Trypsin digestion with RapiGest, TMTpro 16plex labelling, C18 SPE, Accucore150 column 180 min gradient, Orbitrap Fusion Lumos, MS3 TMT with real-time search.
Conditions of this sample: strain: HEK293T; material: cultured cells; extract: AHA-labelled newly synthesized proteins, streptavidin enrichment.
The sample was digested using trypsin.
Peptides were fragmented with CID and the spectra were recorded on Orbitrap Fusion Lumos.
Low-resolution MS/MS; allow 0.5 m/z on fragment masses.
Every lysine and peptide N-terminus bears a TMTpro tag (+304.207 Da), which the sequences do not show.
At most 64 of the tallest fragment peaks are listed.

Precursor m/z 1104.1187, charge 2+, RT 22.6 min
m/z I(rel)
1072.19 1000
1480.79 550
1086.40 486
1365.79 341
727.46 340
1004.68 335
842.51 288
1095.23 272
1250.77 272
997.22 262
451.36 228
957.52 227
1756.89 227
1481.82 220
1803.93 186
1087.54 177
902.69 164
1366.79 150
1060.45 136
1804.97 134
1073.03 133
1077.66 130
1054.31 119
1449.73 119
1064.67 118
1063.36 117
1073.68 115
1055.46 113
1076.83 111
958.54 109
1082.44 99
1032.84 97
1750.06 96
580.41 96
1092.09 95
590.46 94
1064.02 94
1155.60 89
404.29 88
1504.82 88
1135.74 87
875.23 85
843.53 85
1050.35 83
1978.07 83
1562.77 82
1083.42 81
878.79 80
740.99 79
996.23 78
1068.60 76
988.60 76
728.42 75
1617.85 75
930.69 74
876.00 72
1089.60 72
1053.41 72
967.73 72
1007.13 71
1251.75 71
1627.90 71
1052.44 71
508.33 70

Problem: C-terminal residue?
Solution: K (lysine).

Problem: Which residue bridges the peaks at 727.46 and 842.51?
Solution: With a residue mass of 115.03, aspartate (D) matches the gap of 115.05.

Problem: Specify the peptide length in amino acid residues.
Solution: A total of 11 residues.

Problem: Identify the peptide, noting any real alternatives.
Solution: VGELKDDDFEK
Conf.: 0.99

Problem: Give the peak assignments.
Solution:
  404.29 b1
  451.36 y1
  580.41 y2
  590.46 b3
  727.46 y3
  728.42 y3 M+1
  740.99 b8^2
  842.51 y4
  843.53 y4 M+1
  902.69 y10^2
  957.52 y5
  958.54 y5 M+1
  1095.23 precursor-H2O^2
  1135.74 b5
  1250.77 b6
  1251.75 b6 M+1
  1365.79 b7
  1366.79 b7 M+1
  1480.79 b8
  1481.82 b8 M+1
  1504.82 y7
  1617.85 y8
  1627.90 b9
  1756.89 b10
  1803.93 y10
  1804.97 y10 M+1

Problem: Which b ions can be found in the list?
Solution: b1, b3, b5, b6, b7, b8, b9 and b10.

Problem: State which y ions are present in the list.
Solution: y1, y2, y3, y4, y5, y7, y8 and y10.

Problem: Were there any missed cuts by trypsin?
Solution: Missed after K5; count 1.

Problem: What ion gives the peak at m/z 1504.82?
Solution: m/z 1504.82: y7, the last 7 residues (KDDDFEK), charge 1+.